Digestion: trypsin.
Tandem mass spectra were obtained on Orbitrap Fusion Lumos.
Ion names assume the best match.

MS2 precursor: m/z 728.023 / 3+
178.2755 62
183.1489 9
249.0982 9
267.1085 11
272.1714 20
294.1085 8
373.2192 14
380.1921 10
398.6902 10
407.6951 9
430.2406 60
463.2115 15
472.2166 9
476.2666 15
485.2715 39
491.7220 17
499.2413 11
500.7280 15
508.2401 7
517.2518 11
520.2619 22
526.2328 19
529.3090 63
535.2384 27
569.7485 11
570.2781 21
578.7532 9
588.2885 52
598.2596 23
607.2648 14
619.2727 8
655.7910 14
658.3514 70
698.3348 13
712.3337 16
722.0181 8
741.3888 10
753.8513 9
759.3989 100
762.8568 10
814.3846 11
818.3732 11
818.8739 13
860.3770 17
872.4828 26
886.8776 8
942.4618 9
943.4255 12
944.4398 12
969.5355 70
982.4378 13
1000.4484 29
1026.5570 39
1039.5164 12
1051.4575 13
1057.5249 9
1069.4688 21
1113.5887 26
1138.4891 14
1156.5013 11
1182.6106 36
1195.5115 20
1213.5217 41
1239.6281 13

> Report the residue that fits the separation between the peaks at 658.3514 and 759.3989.
Spacing 101.0475 -> threonine (T), residue mass 101.0477.

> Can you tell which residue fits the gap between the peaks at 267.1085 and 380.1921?
The gap is 113.0836, which matches leucine or isoleucine (L/I), residue mass 113.0841.

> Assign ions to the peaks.
  249.0982 b2-H2O
  267.1085 b2
  272.1714 y2
  373.2192 y3
  380.1921 b3
  398.6902 b7-H2O++
  407.6951 b7++
  430.2406 y4
  463.2115 b8-H2O++
  472.2166 b8++
  476.2666 y9-H2O++
  485.2715 y9++
  491.7220 b9-H2O++
  499.2413 b4-H2O
  500.7280 b9++
  517.2518 b4
  526.2328 b10-H2O++
  529.3090 y5
  535.2384 b10++
  569.7485 b11-H2O++
  570.2781 b5-H2O
  578.7532 b11++
  588.2885 b5
  598.2596 b12-H2O++
  607.2648 b12++
  655.7910 b13++
  658.3514 y6
  712.3337 b14++
  722.0181 parent-H2O+++
  741.3888 y7-H2O
  753.8513 b15-H2O++
  759.3989 y7
  762.8568 b15++
  814.3846 b7
  818.3732 b16-H2O++
  818.8739 b16-H2O++ iso1
  872.4828 y8
  943.4255 b8
  969.5355 y9
  982.4378 b9-H2O
  1000.4484 b9
  1026.5570 y10
  1051.4575 b10-H2O
  1069.4688 b10
  1113.5887 y11
  1138.4891 b11-H2O
  1156.5013 b11
  1182.6106 y12
  1195.5115 b12-H2O
  1213.5217 b12
  1239.6281 y13

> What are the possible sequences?
EHLHAPEEGS[-18.0106]SGPLTEVGTPR
Estimated confidence: strong, 90%
Alternative assignments: none found

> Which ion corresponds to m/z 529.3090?
m/z 529.3090 is y5: the last 5 residues (VGTPR), charge 1+.

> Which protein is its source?
DNA replication licensing factor MCM3 (MCM3, P24279), residues 850 to 870.